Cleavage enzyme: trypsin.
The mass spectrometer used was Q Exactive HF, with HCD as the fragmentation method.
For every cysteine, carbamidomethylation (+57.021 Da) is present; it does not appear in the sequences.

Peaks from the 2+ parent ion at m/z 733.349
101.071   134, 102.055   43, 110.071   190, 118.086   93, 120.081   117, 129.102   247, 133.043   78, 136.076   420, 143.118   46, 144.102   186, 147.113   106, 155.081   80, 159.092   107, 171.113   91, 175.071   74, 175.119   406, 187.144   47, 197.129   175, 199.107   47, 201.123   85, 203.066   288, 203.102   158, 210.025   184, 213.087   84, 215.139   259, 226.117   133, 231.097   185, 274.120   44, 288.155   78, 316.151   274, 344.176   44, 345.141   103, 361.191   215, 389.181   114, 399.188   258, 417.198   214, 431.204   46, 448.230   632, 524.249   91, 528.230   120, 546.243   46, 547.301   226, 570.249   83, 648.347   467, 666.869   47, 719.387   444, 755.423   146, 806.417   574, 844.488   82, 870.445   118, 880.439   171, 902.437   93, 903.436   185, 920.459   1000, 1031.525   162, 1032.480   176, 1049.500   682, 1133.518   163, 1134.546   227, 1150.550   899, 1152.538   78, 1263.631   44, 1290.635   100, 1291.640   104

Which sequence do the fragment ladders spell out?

The precursor ion at m/z 733.349 carries charge 2+, so its neutral mass is 1464.683 Da.

Take water plus a proton (19.018) as the start and read the y series from the C-terminus:
y1 175.119: +156.101 = R
y3 448.230: +273.111 = tentatively C(+57.02) + L/I, or S + W, order unknown
y4 547.301: +99.071 = V
y5 648.347: +101.046 = T
y6 719.387: +71.040 = A
y7 806.417: +87.030 = S
y8 920.459: +114.042 = N
y9 1049.500: +129.041 = E
y10 1150.550: +101.050 = T
y11 1263.631: +113.081 = L/I
Intact peptide (MH+) less the final y ion: 202.06 = tentatively A + M, or D + S, order unknown

Beginning at a proton (1.007), read the b ions from the N-terminus:
b2 203.066: +202.059 = tentatively A + M, or D + S, order unknown
b3 316.151: +113.085 = L/I
b4 417.198: +101.047 = T
b5 546.243: +129.045 = E

These singly charged ions give only part of the sequence: (202.059 Da)LTENSATV(273.111 Da)R. Each L may be isoleucine.

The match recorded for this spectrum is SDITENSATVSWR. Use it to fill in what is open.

The gap of 202.059 is SD, calculated 202.059.
The gap of 273.111 is SW, calculated 273.111.
Its calculated mass is 1464.684 Da, and the precursor gives 1464.683.

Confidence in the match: high, 99%
Identified fragments:
920.459 → y8
1150.550 → y10
1049.500 → y9
448.230 → y3
806.417 → y7
648.347 → y5
719.387 → y6
175.119 → y1
203.066 → b2
316.151 → b3
215.139 → internal IT
399.188 → b4-18
547.301 → y4
417.198 → b4
231.097 → internal TE
903.436 → y8-17
1032.480 → y9-17
197.129 → internal IT-18
1133.518 → y10-17
203.102 → internal TE-28
528.230 → b5-18
159.092 → imm W
345.141 → internal TEN
201.123 → internal TV
213.087 → internal TE-18
288.155 → a3
175.071 → a2
187.144 → internal IT-28
431.204 → y3-17
546.243 → b5
274.120 → internal SW
1263.631 → y11
344.176 → y2-17
102.055 → imm E